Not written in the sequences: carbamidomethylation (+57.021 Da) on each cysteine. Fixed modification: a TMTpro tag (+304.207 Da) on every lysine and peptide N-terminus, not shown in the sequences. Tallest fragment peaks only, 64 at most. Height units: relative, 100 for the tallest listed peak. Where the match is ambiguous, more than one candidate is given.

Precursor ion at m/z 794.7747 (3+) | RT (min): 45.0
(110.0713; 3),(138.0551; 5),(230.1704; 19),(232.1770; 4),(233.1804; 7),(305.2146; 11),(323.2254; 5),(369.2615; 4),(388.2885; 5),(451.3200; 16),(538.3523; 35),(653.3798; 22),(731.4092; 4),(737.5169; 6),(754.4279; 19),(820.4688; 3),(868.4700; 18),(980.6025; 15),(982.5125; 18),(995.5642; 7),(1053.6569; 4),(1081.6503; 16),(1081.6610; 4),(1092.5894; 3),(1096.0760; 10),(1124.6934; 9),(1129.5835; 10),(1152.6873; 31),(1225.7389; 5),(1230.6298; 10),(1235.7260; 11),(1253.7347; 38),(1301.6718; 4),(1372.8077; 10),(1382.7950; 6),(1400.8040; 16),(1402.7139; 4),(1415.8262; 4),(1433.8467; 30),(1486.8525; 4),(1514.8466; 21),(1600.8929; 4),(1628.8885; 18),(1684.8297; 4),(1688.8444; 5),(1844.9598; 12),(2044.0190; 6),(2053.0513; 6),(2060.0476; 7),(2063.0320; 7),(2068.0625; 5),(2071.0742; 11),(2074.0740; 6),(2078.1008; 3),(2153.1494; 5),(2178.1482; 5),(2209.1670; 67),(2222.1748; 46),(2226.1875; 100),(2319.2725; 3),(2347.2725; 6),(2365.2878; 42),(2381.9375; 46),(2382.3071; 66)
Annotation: {"y1": 451.32, "y2": 538.35, "y3": 653.38, "y4": 754.43, "y5": 868.47, "y6": 982.51, "y7": 1129.58, "y8": 1230.63, "y9": 1301.67, "y10": 1402.71, "b1": 737.52, "b1^2": 369.26, "b3": 980.60, "b4": 1081.65, "b5": 1152.69, "b6": 1253.73, "b7": 1400.80, "b8": 1514.85, "b9": 1628.89, "b11": 1844.96, "b6-H2O": 1235.73, "b7-H2O": 1382.80, "a4": 1053.66, "a5": 1124.69, "a6": 1225.74, "a7": 1372.81, "a8": 1486.85, "a9": 1600.89, "precursor": 2382.31, "tag ion": 305.21}
Assignment: KNETATFNNTDSK
Conf.: 0.99
Modified residues: only the fixed ones | Formula: C84[13C]21H171N21[15N]6O34 | Precursor mass error: +0.6 ppm | Explained intensity: 48% | Cleavages seen: 11 of 12 | Source protein: NEDD4-binding protein 2-like 2 (N4bp2l2, Q66H65) | Protein positions: 139-151

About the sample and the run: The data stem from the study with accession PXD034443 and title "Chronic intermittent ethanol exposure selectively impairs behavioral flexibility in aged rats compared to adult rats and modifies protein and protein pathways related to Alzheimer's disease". The sample was prepared from Rattus norvegicus. Sample conditions: material: hippocampus; time: young adult (8 weeks old at start); tmt mix: ethanol gavage and water gavage rats; fraction: 5. Protein digestion was performed with trypsin. The experiment used Q Exactive HF as its mass spectrometer.